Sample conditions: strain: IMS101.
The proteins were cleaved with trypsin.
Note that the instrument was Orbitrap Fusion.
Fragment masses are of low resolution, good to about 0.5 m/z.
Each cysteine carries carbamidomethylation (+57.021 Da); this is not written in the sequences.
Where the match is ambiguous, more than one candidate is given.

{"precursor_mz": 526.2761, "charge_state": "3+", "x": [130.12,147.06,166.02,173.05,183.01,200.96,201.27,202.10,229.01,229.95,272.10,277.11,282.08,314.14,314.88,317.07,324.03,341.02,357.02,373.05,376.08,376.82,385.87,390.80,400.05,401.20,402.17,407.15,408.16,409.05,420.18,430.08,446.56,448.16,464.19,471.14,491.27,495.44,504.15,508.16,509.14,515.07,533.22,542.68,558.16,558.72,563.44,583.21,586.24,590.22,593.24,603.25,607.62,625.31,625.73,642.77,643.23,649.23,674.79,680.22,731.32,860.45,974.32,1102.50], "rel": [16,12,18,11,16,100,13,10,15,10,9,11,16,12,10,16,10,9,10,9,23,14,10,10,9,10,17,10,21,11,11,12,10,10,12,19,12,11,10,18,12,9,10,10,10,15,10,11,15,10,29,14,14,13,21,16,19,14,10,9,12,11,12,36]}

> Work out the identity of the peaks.
a2 200.96, y9 1102.50, y5-NH3 or b5-H2O 586.24, b2 229.01, y5 603.25, y10++ 625.31, b8 974.32, y1 147.06, y6 or y12++ 731.32, y7 860.45, y11++ 674.79, y4 504.15

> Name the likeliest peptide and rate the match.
{"DLVM(ox)ELEKVELDK": "99%"}

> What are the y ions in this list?
y1, y4, y5, y7, y9, y10 and y11.